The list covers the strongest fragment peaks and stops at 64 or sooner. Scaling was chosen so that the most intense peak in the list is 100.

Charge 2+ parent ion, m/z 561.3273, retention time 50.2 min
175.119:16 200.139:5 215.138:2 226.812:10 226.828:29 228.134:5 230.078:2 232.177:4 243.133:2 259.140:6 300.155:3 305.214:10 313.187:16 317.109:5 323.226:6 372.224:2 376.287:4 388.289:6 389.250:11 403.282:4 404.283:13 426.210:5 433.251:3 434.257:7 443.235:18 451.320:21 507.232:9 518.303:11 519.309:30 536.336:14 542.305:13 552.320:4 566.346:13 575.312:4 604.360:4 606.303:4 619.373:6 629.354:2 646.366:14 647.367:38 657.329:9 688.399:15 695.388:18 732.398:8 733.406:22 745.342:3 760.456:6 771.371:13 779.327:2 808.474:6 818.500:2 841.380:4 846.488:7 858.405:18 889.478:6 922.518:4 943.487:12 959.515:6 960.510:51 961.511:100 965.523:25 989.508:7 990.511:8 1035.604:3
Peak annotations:
- y1, 175.119
- y3, 389.250
- y5, 575.312
- y6, 688.399
- b1, 434.257
- b3, 604.360
- b4, 733.406
- b5, 846.488
- y2-NH3, 259.140
- y3-NH3, 372.224
- precursor-H2O^2, 552.320
- intact tag, 305.214
Match: [+304.2071]-ELGEITR
Probability correct: 85%
Calculated mass: 1120.6413 Da; Share of listed intensity explained: 15%; Bonds covered: 6 of 6; Precursor neutral mass: 1120.640 Da
Likely interfering peptide: [+304.2071]-VDQLSNDVNAM[+15.9949]R, charge 3, m/z 561.29; its peaks: y4 507.232, b2 519.309, y5 606.303, b3 647.367, b4 760.456

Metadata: Proteins were cut into peptides with trypsin. The peptides were measured on Orbitrap Fusion Lumos.